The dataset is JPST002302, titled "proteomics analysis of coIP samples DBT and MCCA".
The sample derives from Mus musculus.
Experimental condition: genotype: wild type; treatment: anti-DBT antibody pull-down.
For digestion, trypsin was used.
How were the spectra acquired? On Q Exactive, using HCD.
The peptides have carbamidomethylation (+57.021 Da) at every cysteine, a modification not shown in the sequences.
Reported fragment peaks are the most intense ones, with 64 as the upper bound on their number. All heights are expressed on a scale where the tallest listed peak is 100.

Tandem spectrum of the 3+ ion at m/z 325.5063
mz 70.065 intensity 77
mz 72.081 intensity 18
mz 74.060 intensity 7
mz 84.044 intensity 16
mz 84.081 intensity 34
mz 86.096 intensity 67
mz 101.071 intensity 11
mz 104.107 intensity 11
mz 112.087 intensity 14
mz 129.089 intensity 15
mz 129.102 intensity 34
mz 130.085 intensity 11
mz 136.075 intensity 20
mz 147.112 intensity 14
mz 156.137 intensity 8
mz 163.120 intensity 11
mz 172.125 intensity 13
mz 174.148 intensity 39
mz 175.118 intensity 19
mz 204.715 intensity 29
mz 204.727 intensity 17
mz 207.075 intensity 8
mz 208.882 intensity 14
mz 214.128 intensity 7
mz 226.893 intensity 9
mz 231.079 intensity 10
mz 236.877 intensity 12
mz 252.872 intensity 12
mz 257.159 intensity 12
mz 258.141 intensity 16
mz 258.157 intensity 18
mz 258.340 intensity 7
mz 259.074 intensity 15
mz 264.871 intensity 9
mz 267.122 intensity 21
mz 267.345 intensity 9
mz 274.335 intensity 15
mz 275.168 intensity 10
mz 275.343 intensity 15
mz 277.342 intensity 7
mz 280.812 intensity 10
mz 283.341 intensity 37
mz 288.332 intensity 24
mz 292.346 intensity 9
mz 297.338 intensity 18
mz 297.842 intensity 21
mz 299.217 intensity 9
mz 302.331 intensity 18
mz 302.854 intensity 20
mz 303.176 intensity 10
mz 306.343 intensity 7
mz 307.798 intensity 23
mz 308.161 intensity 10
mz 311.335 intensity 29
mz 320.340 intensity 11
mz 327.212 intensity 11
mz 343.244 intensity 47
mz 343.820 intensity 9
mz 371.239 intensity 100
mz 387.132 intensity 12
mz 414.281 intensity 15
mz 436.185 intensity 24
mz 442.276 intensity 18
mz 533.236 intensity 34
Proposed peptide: EKGM(ox)AAVPR
How sure: moderate
Neutral mass: 973.497 Da
Identified fragments: 175.12 is y1 | 371.24 is y3 | 442.28 is y4 | 257.16 is y5(2+) | 258.14 is b2 | 533.24 is b5 | 267.12 is b5(2+) | 70.07 is P immonium | 72.08 is V immonium | 84.04 is E-18 immonium | 84.08 is K-17 immonium | 112.09 is R-17 immonium